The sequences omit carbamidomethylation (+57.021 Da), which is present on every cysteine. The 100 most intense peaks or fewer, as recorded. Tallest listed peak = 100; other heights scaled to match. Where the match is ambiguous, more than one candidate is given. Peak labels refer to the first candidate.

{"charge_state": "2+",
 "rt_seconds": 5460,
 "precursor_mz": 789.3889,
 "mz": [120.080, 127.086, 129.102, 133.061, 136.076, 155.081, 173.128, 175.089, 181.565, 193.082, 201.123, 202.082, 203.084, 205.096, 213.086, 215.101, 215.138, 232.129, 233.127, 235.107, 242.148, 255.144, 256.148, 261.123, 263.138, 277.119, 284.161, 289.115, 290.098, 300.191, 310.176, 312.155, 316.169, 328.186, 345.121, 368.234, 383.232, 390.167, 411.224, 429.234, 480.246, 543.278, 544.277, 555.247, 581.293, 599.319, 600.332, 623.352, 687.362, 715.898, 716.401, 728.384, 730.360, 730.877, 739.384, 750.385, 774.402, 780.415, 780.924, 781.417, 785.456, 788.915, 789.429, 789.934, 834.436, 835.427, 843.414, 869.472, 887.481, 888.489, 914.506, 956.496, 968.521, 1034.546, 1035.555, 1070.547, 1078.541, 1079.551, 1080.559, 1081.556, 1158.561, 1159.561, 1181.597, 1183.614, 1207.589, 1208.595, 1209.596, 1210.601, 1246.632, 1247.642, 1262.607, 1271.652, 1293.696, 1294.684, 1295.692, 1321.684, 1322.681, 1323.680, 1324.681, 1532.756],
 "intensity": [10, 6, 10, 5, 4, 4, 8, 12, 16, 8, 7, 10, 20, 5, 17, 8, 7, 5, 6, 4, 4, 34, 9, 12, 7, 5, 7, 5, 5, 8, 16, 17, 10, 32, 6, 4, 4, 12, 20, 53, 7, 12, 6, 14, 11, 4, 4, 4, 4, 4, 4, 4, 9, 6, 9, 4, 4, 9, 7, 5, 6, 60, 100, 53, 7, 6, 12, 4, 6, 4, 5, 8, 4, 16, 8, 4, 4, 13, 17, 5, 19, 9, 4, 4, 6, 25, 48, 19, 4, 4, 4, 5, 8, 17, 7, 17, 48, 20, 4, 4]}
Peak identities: 175.089 (a2) | 193.082 (y2) | 203.084 (b2) | 289.115 (y3-H2O) | 290.098 (y3-NH3) | 316.169 (b3) | 785.456 (b7) | 914.506 (b8) | 1158.561 (b10) | 1159.561 (b10+i) | 1262.607 (y11) | 1271.652 (b11)
Possible sequences:
1. AMIIDKLEEDINSS [highly likely, 90%]
Modifications: none | Chemical formula: C66H112N16O26S | Monoisotopic mass: 1576.7654 Da | Intensity explained: 9% | Backbone bonds with an ion: 7 of 13 | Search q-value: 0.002 | From protein: Poly(rC)-binding protein 1 (PCBP1, Q15365) | Position in protein: 73-86 | Taxon: Homo sapiens | Measured neutral mass: 1576.763 Da

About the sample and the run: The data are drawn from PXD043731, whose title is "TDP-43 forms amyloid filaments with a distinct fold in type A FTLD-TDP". The specimen is from Homo sapiens. Enzymatic digestion was performed using chymotrypsin. Instrument: Orbitrap Eclipse, HCD.